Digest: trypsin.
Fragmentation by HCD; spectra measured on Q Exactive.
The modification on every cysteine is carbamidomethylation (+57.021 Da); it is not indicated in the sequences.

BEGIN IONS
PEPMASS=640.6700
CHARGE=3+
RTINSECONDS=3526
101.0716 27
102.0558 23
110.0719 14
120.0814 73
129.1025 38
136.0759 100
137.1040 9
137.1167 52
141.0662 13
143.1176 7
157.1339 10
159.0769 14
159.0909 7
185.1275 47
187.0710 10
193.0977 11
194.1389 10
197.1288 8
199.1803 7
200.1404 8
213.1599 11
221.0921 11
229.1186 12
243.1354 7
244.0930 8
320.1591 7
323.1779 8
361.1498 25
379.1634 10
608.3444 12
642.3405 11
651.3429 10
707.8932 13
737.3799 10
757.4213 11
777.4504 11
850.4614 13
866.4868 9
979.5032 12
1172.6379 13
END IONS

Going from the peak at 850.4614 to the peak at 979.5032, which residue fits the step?
Observed difference: 129.0418. Matching residue: glutamate (E). Residue mass: 129.0426.

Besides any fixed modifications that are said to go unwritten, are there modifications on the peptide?
Yes; a heavy SILAC label on K9 and a heavy SILAC label on R16.

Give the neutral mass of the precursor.
1918.988 Da, obtained as 3 × (m/z − 1.00728).

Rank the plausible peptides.
ADGYVLEGK(+8.01)ELEFYLR(+10.01)
How sure: confident

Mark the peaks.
{"imm. E": 102.0558, "imm. F": 120.0814, "imm. Y": 136.0759, "a2": 159.0769, "y1": 185.1275, "b2": 187.0710, "internal-GY-CO": 193.0977, "internal-GK(+8.01)": 194.1389, "internal-VL": 213.1599, "internal-GY": 221.0921, "internal-LE": 243.1354, "b3": 244.0930, "internal-GYV": 320.1591, "internal-EGK(+8.01)": 323.1779, "y4": 608.3444, "y10-H2O 2+": 642.3405, "y10 2+": 651.3429, "y11 2+": 707.8932, "y5": 737.3799, "y12 2+": 757.4213, "y6": 850.4614, "y7": 979.5032, "y9": 1172.6379}